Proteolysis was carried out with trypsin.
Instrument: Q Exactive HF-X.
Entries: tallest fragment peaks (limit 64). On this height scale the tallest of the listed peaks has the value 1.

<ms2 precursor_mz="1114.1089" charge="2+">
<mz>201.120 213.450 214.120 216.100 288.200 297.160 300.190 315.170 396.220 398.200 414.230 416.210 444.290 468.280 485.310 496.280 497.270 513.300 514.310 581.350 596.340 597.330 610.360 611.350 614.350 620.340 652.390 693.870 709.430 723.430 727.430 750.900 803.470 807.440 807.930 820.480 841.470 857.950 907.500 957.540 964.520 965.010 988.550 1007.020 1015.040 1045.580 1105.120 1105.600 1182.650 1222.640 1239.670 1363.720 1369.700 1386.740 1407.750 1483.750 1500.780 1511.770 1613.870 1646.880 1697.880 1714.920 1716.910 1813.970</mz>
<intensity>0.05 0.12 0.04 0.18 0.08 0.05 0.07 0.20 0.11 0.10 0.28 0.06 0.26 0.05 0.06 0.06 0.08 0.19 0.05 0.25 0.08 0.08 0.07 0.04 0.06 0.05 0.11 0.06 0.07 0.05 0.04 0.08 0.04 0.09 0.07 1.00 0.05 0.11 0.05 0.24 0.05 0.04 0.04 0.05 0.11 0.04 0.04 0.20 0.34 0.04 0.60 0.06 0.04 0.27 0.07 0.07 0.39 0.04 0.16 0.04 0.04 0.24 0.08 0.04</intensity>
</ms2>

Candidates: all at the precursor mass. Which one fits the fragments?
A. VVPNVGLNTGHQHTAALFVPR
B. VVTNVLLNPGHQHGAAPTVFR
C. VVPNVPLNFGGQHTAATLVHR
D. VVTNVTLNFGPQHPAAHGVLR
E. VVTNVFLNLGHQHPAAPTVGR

The answer is D. The matched b and y ions number 1 for A, 9 for B, 2 for C, 32 for D and 9 for E.

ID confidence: firm, 99%
Ion assignments: 288.200 -> y2, 444.290 -> y4, 581.350 -> y5, 652.390 -> y6, 723.430 -> y7, 820.480 -> y8, 957.540 -> y9, 1182.650 -> y11, 1239.670 -> y12, 620.340 -> y12++, 1386.740 -> y13, 693.870 -> y13++, 1500.780 -> y14, 750.900 -> y14++, 1613.870 -> y15, 807.440 -> y15++, 1714.920 -> y16, 857.950 -> y16++, 1813.970 -> y17, 907.500 -> y17++, 964.520 -> y18++, 1015.040 -> y19++, 300.190 -> b3, 414.230 -> b4, 513.300 -> b5, 614.350 -> b6, 727.430 -> b7, 841.470 -> b8, 988.550 -> b9, 1045.580 -> b10, 1407.750 -> b13, 1646.880 -> b16, 1222.640 -> y12-NH3, 1369.700 -> y13-NH3, 1483.750 -> y14-NH3, 1697.880 -> y16-NH3, 396.220 -> b4-H2O, 496.280 -> b5-NH3, 596.340 -> b6-H2O, 597.330 -> b6-NH3, 709.430 -> b7-H2O, 485.310 -> a5, 1105.120 -> precursor-H2O++, 1105.600 -> precursor-NH3++, 214.120 -> int. NV, 216.100 -> int. TN